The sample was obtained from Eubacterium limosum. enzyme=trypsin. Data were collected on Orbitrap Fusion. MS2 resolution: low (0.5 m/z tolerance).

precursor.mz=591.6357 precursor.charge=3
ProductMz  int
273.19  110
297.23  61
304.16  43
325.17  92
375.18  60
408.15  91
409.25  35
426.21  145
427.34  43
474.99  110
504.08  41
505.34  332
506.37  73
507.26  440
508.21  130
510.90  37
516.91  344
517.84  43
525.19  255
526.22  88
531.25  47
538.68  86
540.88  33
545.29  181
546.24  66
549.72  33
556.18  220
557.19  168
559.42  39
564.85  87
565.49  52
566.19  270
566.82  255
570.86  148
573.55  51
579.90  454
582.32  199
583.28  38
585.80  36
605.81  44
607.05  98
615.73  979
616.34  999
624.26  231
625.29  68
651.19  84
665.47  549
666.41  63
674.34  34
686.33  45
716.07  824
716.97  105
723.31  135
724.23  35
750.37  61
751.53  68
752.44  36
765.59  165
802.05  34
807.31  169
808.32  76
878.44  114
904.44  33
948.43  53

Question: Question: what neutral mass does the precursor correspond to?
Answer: In daltons, 1771.885, from (m/z − 1.00728) × 3.

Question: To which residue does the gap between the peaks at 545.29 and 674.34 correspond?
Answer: The separation is 129.05, consistent with glutamate (E) at residue mass 129.04.

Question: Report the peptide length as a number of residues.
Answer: The peptide is 16 residues long.

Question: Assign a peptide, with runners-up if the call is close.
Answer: ENVTVVVKDDEPSVDK
Assignment confidence: 99%
Alternatives: none

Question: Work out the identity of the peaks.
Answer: 273.19 = y5(2+) | 325.17 = b3-H2O | 426.21 = b4-H2O or b8-H2O(2+) | 516.91 = y9(2+) | 525.19 = b5-H2O | 526.22 = b5-H2O iso1 | 545.29 = y5 | 546.24 = y5 iso1 | 566.19 = y10(2+) | 615.73 = y11(2+) | 624.26 = b6-H2O | 665.47 = y12(2+) | 674.34 = y6 | 716.07 = y13(2+) | 723.31 = b7-H2O | 724.23 = b7-H2O iso1 | 765.59 = y14(2+) | 904.44 = y8

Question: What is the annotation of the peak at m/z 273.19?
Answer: It is y5(2+) at m/z 273.19: the last 5 residues (PSVDK), charge 2+.

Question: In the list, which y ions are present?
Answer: y5, y6, y8, y9, y10, y11, y12, y13 and y14.

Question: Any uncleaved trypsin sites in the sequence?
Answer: 1 found, after K8.